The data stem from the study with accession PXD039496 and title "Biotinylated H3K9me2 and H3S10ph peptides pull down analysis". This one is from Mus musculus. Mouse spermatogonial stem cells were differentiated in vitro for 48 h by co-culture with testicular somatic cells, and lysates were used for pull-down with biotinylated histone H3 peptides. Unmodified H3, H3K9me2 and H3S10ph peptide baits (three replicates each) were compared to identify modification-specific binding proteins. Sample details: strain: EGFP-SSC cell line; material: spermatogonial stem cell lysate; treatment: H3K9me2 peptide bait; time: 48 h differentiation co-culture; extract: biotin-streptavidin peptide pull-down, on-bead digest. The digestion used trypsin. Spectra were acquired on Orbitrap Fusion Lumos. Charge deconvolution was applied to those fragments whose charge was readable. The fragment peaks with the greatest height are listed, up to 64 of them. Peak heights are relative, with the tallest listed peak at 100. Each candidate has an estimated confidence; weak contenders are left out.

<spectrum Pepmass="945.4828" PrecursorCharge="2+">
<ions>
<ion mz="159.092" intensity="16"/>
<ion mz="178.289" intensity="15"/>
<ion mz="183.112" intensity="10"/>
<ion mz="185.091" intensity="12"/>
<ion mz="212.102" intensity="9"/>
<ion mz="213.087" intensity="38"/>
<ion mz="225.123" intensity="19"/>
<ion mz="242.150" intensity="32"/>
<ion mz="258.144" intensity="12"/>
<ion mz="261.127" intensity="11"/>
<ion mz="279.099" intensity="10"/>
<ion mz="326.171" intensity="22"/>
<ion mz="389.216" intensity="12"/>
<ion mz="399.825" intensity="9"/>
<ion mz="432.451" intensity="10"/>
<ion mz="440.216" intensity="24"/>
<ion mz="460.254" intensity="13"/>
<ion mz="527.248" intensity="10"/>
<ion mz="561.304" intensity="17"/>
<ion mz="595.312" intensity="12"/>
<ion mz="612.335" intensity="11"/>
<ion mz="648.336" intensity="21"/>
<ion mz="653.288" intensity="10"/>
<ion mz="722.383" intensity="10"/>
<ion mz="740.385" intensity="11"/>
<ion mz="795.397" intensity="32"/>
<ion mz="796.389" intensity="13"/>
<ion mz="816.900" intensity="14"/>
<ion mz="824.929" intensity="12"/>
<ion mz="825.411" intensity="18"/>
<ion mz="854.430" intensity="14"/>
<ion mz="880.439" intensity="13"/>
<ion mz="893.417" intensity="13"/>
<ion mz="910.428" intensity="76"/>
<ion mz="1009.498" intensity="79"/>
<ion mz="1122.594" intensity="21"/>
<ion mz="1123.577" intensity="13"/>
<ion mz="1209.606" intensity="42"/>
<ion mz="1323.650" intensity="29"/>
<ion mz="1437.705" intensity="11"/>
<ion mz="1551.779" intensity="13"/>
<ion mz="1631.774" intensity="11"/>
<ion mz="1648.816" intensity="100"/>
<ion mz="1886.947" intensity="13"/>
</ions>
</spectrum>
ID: LQPDLNSLVDFSTANQK - secure
Modifications: none | Calculated monoisotopic mass: 1888.9531 Da | Precursor error: -1.1 ppm | Bonds covered: 12 of 16 | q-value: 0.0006 | Species: Mus musculus | Order not fixed by the main ion series: L1-Q2, D4-L5, N15-K17
Fragment assignments: y3 389.216, y4 460.254, y5 561.304, y6 648.336, y7 795.397, y8 910.428, y9 1009.498, y10 1122.594, y11 1209.606, y12 1323.650, y14 1551.779, y15 1648.816, y15++ 824.929, b2 242.150, y2-NH3 258.144, y8-NH3 893.417, y15-NH3 1631.774, y16-NH3++ 880.439, b2-NH3 225.123, internal-PD-CO 185.091, internal-PD 213.087, internal-PDL 326.171, internal-PDLN 440.216, internal-PDLNS 527.248